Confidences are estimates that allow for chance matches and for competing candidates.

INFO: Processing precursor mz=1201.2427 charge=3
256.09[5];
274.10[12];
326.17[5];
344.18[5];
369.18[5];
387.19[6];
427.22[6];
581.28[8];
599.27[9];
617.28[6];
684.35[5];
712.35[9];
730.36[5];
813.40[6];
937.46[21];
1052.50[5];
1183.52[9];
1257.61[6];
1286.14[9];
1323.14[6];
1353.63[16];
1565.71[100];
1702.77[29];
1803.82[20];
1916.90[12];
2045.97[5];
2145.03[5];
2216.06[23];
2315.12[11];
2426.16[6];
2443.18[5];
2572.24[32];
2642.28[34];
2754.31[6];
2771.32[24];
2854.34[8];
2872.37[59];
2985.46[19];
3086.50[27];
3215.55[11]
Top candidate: GDTLETLTEAGAQVAVELTHPDAVMDNLEFC(cam)VR [0.99]
Modifications: carbamidomethylation on C31 | Calculated mass: 3600.7076 Da | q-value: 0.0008 | Organism: Streptomyces rimosus | Neutral mass: 3600.706 Da | Order not shown by the fragments: G1-T3, V16-E17, P21-D22, A23-V24, M25-D26, N27-R33
Matched peaks: y13 (1565.71) | y26 (2872.37) | y24 (2642.28) | y14 (1702.77) | y28 (3086.50) | y25 (2771.32) | y19 (2216.06) | y7 (937.46) | y15 (1803.82) | y27 (2985.46) | y11 (1353.63) | y16 (1916.90) | b3 (274.10) | y20 (2315.12) | y29 (3215.55) | b6-H2O (599.27) | b7-H2O (712.35) | y9 (1183.52) | y23(2+) (1286.14) | y26-H2O (2854.34) | b6 (617.28) | y25-NH3 (2754.31) | b8-H2O (813.40) | y21-NH3 (2426.16) | y22(2+) (1257.61) | b4 (387.19) | b4-H2O (369.18) | y18 (2145.03) | b3-H2O (256.09) | y21 (2443.18) | b7 (730.36) | internal-TLE (344.18) | internal-TLE-H2O (326.17)

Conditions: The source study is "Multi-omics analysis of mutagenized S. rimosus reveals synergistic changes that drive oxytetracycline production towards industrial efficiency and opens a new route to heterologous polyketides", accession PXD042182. The sample derives from Streptomyces rimosus subsp. rimosus. Recorded for this sample: material: cells. Digestion: trypsin. Measured on Q Exactive HF. Where isotope peaks gave a fragment's charge, it was converted to its singly charged m/z.